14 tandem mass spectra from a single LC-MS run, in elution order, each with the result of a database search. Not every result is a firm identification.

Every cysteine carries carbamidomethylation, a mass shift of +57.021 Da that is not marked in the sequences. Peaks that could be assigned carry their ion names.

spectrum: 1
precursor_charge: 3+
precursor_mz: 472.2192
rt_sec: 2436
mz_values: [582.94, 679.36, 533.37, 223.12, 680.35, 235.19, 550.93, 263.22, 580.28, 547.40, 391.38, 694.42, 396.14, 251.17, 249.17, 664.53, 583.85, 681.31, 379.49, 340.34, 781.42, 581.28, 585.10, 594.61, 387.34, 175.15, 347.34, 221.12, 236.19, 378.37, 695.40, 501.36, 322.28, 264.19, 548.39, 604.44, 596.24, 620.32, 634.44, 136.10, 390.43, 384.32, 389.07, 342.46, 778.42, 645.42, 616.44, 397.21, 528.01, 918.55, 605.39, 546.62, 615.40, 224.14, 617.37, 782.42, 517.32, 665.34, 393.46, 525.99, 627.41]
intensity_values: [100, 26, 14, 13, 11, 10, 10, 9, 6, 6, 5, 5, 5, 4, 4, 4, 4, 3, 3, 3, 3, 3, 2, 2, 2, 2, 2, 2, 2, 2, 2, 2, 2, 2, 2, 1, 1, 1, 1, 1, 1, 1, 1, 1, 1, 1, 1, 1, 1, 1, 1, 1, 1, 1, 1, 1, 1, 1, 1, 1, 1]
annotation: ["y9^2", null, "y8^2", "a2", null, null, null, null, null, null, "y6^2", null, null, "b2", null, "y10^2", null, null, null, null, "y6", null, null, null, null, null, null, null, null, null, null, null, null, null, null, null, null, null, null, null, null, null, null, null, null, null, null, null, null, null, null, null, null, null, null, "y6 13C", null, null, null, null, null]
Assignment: SYVM[+15.9949]HPYQM[+15.9949]VK (99%)
Calculated mass: 1413.6421 Da
Precursor error: -4.5 ppm
Cleavages seen: 4 of 10
Protein: Peptide chain release factor 2 (prfB, A0A1Z3N9J7)
Protein positions: 362-372
Residues the ladder does not order: M4-H5, P6-K11

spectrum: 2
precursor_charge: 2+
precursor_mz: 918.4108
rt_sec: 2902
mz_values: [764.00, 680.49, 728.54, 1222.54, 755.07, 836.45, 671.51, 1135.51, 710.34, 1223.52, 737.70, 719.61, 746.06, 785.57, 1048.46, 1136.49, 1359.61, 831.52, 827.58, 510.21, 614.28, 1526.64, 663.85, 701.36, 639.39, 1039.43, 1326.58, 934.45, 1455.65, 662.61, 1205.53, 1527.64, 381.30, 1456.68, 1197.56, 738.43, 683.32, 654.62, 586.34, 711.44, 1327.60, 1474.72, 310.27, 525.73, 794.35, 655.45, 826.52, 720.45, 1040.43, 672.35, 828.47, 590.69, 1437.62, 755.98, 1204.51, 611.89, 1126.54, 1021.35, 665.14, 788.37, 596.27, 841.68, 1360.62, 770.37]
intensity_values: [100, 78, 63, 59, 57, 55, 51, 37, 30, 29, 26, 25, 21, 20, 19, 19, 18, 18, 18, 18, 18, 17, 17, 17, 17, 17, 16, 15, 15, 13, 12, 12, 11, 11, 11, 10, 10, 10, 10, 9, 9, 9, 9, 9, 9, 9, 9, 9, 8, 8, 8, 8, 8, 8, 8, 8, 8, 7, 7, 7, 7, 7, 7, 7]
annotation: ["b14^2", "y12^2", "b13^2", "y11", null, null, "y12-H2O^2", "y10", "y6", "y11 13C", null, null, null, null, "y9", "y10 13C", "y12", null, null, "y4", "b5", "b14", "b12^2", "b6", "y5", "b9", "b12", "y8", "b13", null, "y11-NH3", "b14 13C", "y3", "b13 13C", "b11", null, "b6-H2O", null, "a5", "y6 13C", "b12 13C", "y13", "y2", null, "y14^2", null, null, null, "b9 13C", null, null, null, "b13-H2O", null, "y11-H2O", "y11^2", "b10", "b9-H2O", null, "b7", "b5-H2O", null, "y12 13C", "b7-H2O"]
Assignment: FTIDHSSNHSAEEAYK (99%)
Calculated mass: 1834.8122 Da
Precursor error: -2.8 ppm
Cleavages seen: 13 of 15
Protein: Polyhydroxyalkanoic acid system protein (Bd3312, Q6MI58)
Protein positions: 4-19
Residues the ladder does not order: F1-T2, Y15-K16

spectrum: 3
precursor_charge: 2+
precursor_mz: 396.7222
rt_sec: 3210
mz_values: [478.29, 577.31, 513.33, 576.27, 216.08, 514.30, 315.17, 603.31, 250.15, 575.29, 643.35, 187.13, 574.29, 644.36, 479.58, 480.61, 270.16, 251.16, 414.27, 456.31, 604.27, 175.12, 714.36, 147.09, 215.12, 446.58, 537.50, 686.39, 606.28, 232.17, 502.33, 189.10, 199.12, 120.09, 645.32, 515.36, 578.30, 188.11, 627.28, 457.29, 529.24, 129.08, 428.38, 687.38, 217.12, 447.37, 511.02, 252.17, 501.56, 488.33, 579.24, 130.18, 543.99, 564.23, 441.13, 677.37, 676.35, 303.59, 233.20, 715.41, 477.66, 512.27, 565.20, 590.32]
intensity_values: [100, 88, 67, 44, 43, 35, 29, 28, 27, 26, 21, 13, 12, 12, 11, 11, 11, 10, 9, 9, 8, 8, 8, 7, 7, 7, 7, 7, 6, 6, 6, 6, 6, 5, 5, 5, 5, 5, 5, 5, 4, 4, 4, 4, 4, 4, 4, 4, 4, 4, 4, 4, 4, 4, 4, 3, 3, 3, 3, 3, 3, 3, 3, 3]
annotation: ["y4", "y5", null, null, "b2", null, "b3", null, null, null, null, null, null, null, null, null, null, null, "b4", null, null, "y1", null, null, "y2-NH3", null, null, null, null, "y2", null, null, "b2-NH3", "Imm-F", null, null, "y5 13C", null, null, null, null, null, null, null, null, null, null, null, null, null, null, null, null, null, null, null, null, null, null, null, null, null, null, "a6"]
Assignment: TNVVFGR (95%)
Calculated mass: 791.4290 Da
Precursor error: +1.1 ppm
Cleavages seen: 5 of 6
Protein: Alginate export domain-containing protein (B9G79_02685, A0A1Z3N565)
Protein positions: 254-260
Residues the ladder does not order: T1-N2

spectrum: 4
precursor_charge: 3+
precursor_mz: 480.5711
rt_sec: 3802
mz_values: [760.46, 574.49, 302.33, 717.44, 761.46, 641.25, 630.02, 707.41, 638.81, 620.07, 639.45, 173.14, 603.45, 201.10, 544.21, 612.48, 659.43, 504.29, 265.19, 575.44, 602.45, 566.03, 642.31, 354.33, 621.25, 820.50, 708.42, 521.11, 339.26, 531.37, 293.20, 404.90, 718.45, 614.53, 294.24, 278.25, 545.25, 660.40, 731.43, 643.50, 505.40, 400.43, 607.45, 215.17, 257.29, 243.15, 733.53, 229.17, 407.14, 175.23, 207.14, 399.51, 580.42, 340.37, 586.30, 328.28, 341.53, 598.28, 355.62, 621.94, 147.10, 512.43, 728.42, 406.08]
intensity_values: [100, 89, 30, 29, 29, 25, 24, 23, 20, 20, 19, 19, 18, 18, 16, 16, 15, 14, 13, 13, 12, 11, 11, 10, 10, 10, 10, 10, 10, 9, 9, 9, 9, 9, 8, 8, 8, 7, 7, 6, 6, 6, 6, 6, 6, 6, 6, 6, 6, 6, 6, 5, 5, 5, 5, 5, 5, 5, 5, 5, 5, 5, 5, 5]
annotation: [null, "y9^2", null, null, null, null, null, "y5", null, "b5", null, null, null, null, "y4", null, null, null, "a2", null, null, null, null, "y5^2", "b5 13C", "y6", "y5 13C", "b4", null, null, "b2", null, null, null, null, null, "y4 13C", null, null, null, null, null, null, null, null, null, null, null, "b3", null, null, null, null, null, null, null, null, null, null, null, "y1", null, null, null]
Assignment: YENNVLYIHM[+15.9949]K (99%)
Calculated mass: 1438.6915 Da
Precursor error: -0.0 ppm
Cleavages seen: 7 of 10
Protein: NifU related protein (Bd2341, Q6MKP7)
Protein positions: 142-152
Residues the ladder does not order: Y1-E2, I8-M10

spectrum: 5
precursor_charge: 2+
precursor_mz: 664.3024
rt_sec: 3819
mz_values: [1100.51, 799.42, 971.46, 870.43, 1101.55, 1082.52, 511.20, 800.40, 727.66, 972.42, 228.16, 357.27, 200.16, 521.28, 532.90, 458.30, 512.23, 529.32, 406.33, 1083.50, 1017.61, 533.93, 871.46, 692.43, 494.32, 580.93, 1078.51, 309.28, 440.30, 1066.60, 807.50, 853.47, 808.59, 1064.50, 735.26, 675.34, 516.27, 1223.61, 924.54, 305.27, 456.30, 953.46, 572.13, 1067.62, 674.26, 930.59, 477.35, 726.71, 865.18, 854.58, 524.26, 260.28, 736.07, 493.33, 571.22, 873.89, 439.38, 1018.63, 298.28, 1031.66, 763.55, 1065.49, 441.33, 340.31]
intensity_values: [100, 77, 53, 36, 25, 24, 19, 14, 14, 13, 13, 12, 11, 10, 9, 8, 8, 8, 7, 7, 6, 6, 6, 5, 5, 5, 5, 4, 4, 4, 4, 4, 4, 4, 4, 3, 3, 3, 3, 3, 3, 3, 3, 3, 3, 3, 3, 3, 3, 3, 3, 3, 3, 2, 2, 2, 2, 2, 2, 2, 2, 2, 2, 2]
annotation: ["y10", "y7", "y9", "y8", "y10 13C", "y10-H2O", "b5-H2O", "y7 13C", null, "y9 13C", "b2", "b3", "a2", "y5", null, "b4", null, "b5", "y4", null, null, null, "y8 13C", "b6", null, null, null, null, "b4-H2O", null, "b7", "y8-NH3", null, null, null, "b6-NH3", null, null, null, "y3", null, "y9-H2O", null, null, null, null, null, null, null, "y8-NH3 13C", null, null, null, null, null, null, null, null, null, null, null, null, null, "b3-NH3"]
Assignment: NIETAYDDTTGK (99%)
Calculated mass: 1326.5939 Da
Precursor error: -2.8 ppm
Cleavages seen: 8 of 11
Protein: HD-GYP domain-containing protein (B9G79_09960, A0A1Z3N8T6)
Protein positions: 72-83
Residues the ladder does not order: N1-I2, T10-K12

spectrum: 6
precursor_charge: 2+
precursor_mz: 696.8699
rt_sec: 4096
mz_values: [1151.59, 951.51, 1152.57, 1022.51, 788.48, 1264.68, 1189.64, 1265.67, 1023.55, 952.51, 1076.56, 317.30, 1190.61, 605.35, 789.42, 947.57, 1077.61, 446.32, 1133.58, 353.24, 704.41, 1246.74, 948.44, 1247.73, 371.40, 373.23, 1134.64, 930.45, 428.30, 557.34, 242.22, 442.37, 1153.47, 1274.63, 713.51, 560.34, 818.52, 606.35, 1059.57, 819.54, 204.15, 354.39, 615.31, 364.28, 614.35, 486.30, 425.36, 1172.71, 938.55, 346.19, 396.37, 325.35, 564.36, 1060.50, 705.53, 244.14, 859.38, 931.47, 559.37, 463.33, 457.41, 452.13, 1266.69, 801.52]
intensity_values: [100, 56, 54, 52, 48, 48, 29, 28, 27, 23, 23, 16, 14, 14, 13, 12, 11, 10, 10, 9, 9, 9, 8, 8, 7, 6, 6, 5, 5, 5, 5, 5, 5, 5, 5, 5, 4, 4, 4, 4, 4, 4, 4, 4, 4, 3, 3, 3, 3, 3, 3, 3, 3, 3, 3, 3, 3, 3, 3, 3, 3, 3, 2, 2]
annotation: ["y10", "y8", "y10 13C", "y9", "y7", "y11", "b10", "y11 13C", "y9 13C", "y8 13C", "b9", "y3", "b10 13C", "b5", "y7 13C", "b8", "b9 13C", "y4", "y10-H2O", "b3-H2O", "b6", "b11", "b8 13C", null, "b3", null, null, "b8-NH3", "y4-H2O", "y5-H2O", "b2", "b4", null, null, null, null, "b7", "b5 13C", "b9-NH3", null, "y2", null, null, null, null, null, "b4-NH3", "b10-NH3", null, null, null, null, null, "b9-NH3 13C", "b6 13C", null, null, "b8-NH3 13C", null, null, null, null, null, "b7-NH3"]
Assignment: KIEAYVNEEIGK (99%)
Calculated mass: 1391.7296 Da
Precursor error: -3.2 ppm
Cleavages seen: 11 of 11
Protein: TIGR03545 family protein (B9G79_04545, A0A1Z3N5Z5)
Protein positions: 570-581
Residues the ladder does not order: none

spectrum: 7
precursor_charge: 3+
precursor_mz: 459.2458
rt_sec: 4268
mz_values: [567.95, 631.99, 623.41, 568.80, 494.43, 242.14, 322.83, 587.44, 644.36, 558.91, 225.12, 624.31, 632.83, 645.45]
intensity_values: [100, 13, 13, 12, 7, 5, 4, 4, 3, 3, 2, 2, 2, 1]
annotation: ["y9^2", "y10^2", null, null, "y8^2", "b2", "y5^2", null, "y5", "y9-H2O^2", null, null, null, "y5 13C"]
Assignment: IQFLTEPDREK (90%)
Calculated mass: 1374.7143 Da
Precursor error: +0.9 ppm
Cleavages seen: 4 of 10
Protein: Transcriptional regulator (B9G79_02165, A0A1Z3N4Q6)
Protein positions: 108-118
Residues the ladder does not order: L4-E6, P7-K11

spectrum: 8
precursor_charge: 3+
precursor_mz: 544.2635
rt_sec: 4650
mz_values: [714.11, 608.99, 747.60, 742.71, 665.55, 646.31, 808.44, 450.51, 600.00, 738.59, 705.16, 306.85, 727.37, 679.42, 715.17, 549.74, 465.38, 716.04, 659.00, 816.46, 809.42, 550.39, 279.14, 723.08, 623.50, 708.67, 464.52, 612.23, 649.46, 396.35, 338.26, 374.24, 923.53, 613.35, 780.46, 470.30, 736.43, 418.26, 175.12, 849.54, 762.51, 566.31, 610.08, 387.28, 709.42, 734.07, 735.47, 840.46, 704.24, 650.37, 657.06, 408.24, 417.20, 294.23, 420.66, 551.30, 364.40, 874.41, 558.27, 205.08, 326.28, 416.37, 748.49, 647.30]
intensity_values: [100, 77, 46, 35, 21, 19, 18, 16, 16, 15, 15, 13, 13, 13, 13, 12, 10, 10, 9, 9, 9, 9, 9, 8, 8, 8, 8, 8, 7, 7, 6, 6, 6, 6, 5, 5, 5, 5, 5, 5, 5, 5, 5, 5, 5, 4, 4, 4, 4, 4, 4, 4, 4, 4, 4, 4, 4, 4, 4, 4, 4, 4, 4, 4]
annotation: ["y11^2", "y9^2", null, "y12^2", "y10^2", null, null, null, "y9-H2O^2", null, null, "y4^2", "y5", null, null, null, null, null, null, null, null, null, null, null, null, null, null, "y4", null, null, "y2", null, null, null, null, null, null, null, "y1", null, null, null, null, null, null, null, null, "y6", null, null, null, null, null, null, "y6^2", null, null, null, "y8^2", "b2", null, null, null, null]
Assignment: M[+15.9949]GPITQFIDHHYR (99%)
Calculated mass: 1629.7722 Da
Precursor error: -2.2 ppm
Cleavages seen: 10 of 12
Residues the ladder does not order: Q6-F7

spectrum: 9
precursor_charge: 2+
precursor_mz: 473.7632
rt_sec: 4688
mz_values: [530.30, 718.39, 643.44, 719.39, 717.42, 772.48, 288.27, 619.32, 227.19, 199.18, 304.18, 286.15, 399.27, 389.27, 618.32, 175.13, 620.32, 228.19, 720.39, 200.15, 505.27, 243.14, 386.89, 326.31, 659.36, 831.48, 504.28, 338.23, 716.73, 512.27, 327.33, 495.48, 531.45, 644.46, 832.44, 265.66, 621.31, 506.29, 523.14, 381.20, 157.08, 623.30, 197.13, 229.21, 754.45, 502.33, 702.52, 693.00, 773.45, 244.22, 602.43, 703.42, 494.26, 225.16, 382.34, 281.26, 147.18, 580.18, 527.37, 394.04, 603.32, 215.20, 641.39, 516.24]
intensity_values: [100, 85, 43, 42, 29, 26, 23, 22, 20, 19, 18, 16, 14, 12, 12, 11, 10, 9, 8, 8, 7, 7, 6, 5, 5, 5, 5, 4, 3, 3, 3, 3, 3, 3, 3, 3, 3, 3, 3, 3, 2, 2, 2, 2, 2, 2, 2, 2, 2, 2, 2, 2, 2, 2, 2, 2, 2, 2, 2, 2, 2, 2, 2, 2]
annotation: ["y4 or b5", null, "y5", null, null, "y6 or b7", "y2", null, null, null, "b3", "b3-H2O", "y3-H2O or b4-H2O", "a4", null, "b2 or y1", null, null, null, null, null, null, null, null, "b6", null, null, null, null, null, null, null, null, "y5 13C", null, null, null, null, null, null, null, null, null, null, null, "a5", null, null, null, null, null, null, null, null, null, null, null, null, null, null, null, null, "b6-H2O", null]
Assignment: SSEIIELR (99%)
Calculated mass: 945.5131 Da
Precursor error: -1.3 ppm
Cleavages seen: 2 of 7
Protein: DNA gyrase subunit B (gyrB, A0A150WQR5)
Protein positions: 690-697
Residues the ladder does not order: S1-E3, I4-E6, L7-R8

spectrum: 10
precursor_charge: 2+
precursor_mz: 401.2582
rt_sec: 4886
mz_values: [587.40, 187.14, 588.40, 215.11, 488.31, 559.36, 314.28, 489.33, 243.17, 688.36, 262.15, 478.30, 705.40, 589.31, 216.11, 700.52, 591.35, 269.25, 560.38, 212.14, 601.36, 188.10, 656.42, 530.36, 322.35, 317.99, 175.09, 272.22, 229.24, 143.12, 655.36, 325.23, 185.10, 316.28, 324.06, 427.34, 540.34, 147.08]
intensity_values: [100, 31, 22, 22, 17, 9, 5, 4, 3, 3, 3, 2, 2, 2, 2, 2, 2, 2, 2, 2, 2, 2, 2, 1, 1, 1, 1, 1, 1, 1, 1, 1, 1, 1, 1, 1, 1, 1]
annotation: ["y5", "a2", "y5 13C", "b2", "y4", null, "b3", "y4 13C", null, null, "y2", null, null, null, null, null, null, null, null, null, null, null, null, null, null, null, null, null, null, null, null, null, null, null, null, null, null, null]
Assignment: TLVLLDK (99%)
Calculated mass: 800.5008 Da
Precursor error: +1.4 ppm
Cleavages seen: 3 of 6
Residues the ladder does not order: T1-L2, D6-K7

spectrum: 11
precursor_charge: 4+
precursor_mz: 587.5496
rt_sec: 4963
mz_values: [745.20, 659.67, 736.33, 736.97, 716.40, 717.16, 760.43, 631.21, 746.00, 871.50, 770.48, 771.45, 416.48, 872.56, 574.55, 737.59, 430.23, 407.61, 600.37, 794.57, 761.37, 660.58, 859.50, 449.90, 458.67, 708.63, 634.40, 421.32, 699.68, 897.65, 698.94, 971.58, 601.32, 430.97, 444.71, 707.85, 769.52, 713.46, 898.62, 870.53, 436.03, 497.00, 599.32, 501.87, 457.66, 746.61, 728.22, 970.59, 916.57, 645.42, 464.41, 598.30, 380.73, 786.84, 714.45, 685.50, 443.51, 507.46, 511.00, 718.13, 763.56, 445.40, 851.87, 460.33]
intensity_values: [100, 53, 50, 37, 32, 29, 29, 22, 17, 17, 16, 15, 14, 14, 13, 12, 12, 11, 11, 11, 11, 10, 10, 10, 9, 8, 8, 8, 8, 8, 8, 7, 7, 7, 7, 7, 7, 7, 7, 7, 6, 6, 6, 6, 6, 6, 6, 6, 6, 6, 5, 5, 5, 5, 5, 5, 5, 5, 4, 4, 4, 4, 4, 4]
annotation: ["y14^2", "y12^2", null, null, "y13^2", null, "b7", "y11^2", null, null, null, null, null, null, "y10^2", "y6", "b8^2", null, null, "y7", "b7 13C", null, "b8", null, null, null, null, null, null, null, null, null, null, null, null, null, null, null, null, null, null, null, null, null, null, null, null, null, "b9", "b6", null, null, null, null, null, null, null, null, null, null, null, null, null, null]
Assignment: TTHAYADVGNGISEHGLLNHLK (99%)
Calculated mass: 2346.1717 Da
Precursor error: -1.0 ppm
Cleavages seen: 9 of 21
Protein: Glycine dehydrogenase (decarboxylating) (gcvP, Q6MPZ6)
Protein positions: 50-71
Residues the ladder does not order: T1-A6, S13-H15, L17-K22

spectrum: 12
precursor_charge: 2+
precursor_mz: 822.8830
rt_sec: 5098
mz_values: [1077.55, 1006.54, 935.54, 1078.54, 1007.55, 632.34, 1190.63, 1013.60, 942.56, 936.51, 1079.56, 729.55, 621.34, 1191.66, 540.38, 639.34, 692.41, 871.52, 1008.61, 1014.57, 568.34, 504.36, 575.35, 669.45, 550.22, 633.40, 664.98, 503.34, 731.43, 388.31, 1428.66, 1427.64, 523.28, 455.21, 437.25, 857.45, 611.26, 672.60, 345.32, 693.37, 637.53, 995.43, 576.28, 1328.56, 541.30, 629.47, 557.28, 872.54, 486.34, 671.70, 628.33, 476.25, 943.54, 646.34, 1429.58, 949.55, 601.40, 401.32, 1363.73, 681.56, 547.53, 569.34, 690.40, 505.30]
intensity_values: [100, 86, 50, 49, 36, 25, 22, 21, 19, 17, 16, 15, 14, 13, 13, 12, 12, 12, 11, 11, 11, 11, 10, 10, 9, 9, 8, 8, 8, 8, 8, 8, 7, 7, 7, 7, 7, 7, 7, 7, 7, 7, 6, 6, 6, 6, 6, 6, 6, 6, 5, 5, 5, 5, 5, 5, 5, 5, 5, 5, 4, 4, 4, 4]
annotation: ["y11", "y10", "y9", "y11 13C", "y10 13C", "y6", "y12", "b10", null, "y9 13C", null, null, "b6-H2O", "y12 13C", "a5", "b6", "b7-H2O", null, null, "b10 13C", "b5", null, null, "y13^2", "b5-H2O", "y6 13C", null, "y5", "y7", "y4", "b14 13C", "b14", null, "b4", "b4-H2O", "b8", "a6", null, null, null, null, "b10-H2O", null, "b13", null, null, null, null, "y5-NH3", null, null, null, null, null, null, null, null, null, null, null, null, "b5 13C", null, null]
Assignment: YGSM[+15.9949]IAAM[+15.9949]GVEDAVAK (50%); alternatively YGSM[+15.9949]LAAM[+15.9949]GVEDAVAK (50%)
I/L variants: identical fragment masses.

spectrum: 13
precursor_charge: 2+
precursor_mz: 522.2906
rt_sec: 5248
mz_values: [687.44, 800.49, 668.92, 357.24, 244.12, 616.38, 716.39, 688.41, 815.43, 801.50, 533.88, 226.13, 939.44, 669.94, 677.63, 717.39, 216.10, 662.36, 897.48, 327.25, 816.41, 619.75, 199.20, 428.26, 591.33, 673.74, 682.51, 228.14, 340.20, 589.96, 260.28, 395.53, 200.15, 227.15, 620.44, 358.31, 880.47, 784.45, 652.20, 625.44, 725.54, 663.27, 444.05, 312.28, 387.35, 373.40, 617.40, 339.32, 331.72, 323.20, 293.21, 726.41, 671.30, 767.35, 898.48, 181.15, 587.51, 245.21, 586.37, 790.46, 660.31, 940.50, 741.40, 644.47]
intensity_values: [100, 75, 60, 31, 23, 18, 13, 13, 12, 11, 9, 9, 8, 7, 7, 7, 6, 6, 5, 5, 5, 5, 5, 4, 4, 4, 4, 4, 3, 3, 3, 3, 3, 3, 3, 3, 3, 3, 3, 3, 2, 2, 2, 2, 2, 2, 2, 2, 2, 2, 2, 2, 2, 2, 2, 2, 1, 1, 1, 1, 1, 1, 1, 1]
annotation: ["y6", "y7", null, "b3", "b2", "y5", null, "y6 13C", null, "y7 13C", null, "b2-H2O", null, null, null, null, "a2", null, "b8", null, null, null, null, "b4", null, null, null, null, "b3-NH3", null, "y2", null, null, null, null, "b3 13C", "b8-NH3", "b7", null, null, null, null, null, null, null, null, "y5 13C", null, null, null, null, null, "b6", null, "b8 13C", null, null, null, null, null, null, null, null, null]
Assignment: NEIADQILK (99%)
Calculated mass: 1042.5659 Da
Precursor error: +0.7 ppm
Cleavages seen: 6 of 8
Protein: TIGR03545 family protein (B9G79_04545, A0A1Z3N5Z5)
Protein positions: 510-518
Residues the ladder does not order: N1-E2, D5-Q6

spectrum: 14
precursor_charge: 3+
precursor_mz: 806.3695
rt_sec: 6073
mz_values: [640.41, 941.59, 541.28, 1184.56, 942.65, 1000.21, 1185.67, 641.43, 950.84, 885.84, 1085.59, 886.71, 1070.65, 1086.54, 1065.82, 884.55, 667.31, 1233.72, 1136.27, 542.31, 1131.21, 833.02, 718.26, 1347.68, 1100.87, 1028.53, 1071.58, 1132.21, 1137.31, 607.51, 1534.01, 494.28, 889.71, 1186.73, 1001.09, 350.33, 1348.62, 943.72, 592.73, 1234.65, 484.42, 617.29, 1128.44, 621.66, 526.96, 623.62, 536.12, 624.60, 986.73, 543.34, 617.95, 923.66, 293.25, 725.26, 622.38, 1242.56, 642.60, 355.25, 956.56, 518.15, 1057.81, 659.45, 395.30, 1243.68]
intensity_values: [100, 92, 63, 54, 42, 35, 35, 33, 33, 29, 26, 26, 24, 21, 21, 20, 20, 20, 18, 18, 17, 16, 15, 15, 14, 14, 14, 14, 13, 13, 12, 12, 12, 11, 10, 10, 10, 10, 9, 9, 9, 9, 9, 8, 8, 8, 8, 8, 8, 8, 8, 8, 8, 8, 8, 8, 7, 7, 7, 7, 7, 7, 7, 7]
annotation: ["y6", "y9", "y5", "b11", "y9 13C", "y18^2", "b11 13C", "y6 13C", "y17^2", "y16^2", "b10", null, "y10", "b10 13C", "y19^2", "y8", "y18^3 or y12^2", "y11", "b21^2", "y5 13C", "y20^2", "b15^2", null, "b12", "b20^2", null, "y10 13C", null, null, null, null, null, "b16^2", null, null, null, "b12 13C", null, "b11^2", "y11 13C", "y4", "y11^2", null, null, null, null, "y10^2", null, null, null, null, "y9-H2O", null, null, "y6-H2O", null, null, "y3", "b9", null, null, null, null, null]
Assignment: GVMMVEHGDEVYEGMIVGEHAK (99%)
Calculated mass: 2416.0861 Da
Precursor error: +0.2 ppm
Cleavages seen: 18 of 21
Protein: Large ribosomal subunit assembly factor BipA (typA, Q6MRF0)
Protein positions: 509-530
Residues the ladder does not order: G1-V2, H7-D9

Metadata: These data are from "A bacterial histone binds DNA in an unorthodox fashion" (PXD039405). Sample conditions: organism: Bdellovibrio bacteriovorus; material: cells; extract: sucrose gradient top fraction (soluble cytosolic proteins); method: LTQ Orbitrap Velos, CID, 120 min stepped gradient. Enzymatic digestion was performed using trypsin. Ion dissociation was performed by CID. Fragment tolerance: 0.5 m/z.